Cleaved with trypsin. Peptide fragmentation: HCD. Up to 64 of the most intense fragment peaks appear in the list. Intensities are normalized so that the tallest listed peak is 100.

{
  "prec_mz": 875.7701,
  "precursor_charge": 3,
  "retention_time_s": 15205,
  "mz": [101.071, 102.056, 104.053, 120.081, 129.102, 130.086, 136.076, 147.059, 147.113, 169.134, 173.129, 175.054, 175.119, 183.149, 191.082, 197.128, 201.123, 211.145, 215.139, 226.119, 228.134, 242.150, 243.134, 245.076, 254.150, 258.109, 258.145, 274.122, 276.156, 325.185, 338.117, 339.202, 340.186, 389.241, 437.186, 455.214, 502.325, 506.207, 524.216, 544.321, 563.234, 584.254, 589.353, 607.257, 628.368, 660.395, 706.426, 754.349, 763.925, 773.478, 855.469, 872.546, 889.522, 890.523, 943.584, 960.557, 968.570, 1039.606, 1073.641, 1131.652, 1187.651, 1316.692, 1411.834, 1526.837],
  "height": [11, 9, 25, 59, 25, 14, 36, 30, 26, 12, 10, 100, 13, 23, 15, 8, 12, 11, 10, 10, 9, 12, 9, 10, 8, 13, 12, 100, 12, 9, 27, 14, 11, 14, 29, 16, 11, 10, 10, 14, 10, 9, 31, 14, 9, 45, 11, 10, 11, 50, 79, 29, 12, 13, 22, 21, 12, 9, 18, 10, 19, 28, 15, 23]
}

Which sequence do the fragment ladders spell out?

With m/z 875.7701 and charge 3+, the precursor has a neutral mass of 2624.288 Da.

The y-ion series, read from the C-terminus, with a start of 19.018 (water plus a proton):
y1 147.113: +128.095 = K
y2 276.156: +129.043 = E
y3 389.241: +113.085 = L/I
y4 502.325: +113.084 = L/I
y5 589.353: +87.028 = S
y6 660.395: +71.042 = A
y7 773.478: +113.083 = L/I
y8 872.546: +99.068 = V
y9 943.584: +71.038 = A
y11 1187.651: +244.067 = tentatively D + E, order unknown
y12 1316.692: +129.041 = E
y14 1526.837: +210.145 = tentatively L/I + P, order unknown
Delta (MH+ - last y): 1098.46 = a gap, not read here

b series | from N-terminus | start H+ (1.007):
b ion 175.054: +174.047 = possibly S + S
b ion 274.122: +99.068 = V
b ion 437.186: +163.064 = Y
b ion 524.216: +87.030 = S

b 524.216 plus y 1526.837 differs from the neutral mass plus two protons by 575.25 = a gap, not read here

What the steps support is [174.047]VYS[575.25][210.145]E[244.067]AVLASLLEK; they leave the rest open. I and L are not distinguished.

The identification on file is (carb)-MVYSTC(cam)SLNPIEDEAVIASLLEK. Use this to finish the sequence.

174.047 Da is (carb)-M, whose residues add up to 174.046.
575.25 Da is TC(cam)SLN, whose residues add up to 575.237.
210.145 Da is PI, whose residues add up to 210.137.
244.067 Da is DE, whose residues add up to 244.070.
Peptide mass: 2624.271 Da (calculated).

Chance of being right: 99%
Identified fragments:
mz,ion
175.05,b1
274.12,b2
773.48,y7
660.40,y6
136.08,imm Y
589.35,y5
147.06,a1
872.55,y8
437.19,b3
1316.69,y12
147.11,y1
129.10,y1-H2O
104.05,imm M
183.15,int PI-CO
1526.84,y14
943.58,y9
1187.65,y11
455.21,int PIED
389.24,y3
607.26,b5-H2O
130.09,y1-NH3
276.16,y2
201.12,int SL
258.15,y2-H2O
211.15,int PI
340.19,int PIE
763.93,y14²⁺
502.33,y4
173.13,int SL-CO
506.21,b4-H2O
524.22,b4
215.14,int IE-CO
245.08,int ED
243.13,int IE
228.13,int LN
325.19,int LNP
102.06,imm E
584.25,int PIEDE